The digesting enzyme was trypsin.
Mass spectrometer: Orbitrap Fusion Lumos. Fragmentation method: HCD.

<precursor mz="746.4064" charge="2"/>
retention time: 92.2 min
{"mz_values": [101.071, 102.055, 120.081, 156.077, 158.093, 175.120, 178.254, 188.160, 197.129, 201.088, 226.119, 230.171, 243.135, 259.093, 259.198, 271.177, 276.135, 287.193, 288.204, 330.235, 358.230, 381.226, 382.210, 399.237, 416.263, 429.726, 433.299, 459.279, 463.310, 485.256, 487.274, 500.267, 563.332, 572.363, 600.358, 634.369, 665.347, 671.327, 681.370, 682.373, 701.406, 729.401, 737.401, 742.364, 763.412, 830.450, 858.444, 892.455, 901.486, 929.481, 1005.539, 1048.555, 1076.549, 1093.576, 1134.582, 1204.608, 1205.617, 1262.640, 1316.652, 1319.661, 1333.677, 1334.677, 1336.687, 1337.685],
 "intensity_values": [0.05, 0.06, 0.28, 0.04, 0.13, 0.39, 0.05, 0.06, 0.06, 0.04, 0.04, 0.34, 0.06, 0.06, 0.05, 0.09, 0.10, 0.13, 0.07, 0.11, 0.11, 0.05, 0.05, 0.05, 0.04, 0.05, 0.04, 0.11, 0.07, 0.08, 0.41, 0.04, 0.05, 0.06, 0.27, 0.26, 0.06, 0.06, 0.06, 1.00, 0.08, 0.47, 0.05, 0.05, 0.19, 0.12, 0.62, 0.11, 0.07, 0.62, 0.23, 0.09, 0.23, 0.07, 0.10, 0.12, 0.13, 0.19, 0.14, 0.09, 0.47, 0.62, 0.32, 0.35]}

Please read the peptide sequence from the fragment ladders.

The 2+ precursor at m/z 746.4064 corresponds to a neutral mass of 1490.798 Da.

y series (read from the C-terminus; start 19.018, water plus a proton):
y1 175.120: +156.102 = R
y2 288.204: +113.084 = L/I
y3 416.263: +128.059 = Q
y4 563.332: +147.069 = F
y5 634.369: +71.037 = A
y6 763.412: +129.043 = E
y7 892.455: +129.043 = E
y8 1005.539: +113.084 = L/I
y9 1134.582: +129.043 = E
y10 1205.617: +71.035 = A
Difference between MH+ and the last y ion: 286.19 = G with the terminal +229.16

Start at 1.007 (a proton) and follow the b series from the N-terminus:
b1 287.193: +286.186 = G with the terminal +229.16
b2 358.230: +71.037 = A
b3 487.274: +129.044 = E
b4 600.358: +113.084 = L/I
b5 729.401: +129.043 = E
b6 858.444: +129.043 = E
b7 929.481: +71.037 = A
b8 1076.549: +147.068 = F
b9 1204.608: +128.059 = Q
Step from the last b ion to MH+ less water: 269.19 = tentatively L/I + R, order unknown

Answer: the peptide is (+229.16)-GAELEEAFQIR, with calculated mass 1490.793 Da. The steps do not tell L from I, so the letters chosen there are not shown by the ladders.

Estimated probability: 0.99
Peak annotations:
imm(Q) 101.071
imm(E) 102.055
imm(F) 120.081
y1-17 158.093
y1 175.120
int(AE) 201.088
whole tag 230.171
int(EL) 243.135
int(EE) 259.093
a1 259.198
y2-17 271.177
int(FQ) 276.135
b1 287.193
y2 288.204
a2 330.235
b2 358.230
y6^2 382.210
y3-17 399.237
y3 416.263
a3 459.279
b3 487.274
y4 563.332
a4 572.363
b4 600.358
y5 634.369
a5 701.406
b5 729.401
parent-18^2 737.401
y6 763.412
a6 830.450
b6 858.444
y7 892.455
a7 901.486
b7 929.481
y8 1005.539
a8 1048.555
b8 1076.549
y9 1134.582
b9 1204.608
y10 1205.617